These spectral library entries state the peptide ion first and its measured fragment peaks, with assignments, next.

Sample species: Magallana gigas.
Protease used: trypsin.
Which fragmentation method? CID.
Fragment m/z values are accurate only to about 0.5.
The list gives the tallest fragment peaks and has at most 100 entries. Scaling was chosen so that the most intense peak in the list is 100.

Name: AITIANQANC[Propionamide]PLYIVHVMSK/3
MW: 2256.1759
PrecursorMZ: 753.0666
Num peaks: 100
268.28 4
381.42 6
428.35 4
452.46 4
593.79 5
596.53 4
614.75 14
620.56 7
629.55 6
631.70 4
654.83 18
655.61 15
658.31 10 y17^3
677.25 4
680.18 4
681.33 26 y11^2
686.13 12
688.32 4
691.90 52 y18^3
692.66 3
694.55 5
695.63 7
696.71 4
700.59 6
703.60 4
706.59 4
709.56 4
712.47 4 b7
713.15 6
717.75 4
718.83 5
722.07 9
723.02 5
725.39 4
726.62 5
727.61 4
729.54 7
730.58 5
731.47 4
732.29 7
734.42 8
735.43 24
736.47 5
738.10 26 y12^2
740.23 6
740.89 11
741.53 20
743.69 20
744.57 11
773.65 38 y13^2
798.25 4
805.71 4
813.53 6 y7
822.48 3
828.40 6
829.33 9 b15^2
834.56 5
837.69 13 y14^2
846.05 4
849.70 5
869.31 4
875.77 3
877.43 5
883.52 3
884.80 8
885.73 3
888.66 4
894.75 72 y15^2
906.30 10
908.04 5
912.20 7
916.43 6
917.56 12
918.58 4
920.60 5
921.71 8
930.24 100 y16^2
931.16 6
941.53 4
942.79 6
946.68 7
947.68 10
948.67 7
970.79 6
976.57 3 y8
977.80 4
986.74 30 y17^2
1003.73 3
1006.74 4
1007.70 4
1013.87 4
1016.38 7
1017.18 3
1020.74 18
1021.49 6
1022.27 4
1028.77 9
1037.32 56 y18^2
1076.69 5
1186.76 4 y10
ID confidence: 90%

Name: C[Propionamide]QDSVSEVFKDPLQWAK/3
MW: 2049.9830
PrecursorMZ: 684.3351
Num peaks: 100
303.26 4
341.13 8
342.22 3
355.24 4
404.24 3 y3
418.21 3 b3
429.18 18 y7^2
430.21 5
493.53 3
514.40 2
567.03 6
585.14 3
587.30 3
596.57 2
602.35 3
606.43 4
610.51 4
612.30 3
613.20 3
616.54 10 y10^2
617.31 3
619.26 2
624.16 3
629.45 3
632.85 3
635.49 3
637.80 9
638.48 5
641.49 3
643.70 3
644.47 3
646.82 6
647.53 5
648.47 3
649.51 17
653.86 2
655.27 15 b11^2
656.02 10
657.23 3
658.63 3
664.18 4
666.59 8
667.45 8
668.37 4
669.54 2
671.59 3
672.80 22
673.53 6
675.19 20
676.04 7
721.38 7
722.48 2
724.67 15 y12^2
725.44 4
742.48 22 y6
743.48 10 y6 13C
744.46 4
758.49 6
763.52 3
773.81 6
774.58 4
789.15 2
806.52 5
815.57 4
817.68 19 y14^2
818.54 6
820.45 4
821.47 3
831.62 3
839.70 2
853.76 3
857.45 11 y7
858.50 6 y7 13C
859.60 4
866.68 4
868.47 7
869.51 3
871.57 5
875.23 100 y15^2
876.10 26
907.59 3
908.67 3
910.61 3
912.48 4
913.60 3
917.89 3
919.52 7
920.50 5
930.59 17
931.72 6
939.23 8
940.16 3
944.68 2
953.04 5
957.71 21
958.61 7
966.27 92
967.15 39
985.48 3 y8
1007.44 3
ID confidence: 90%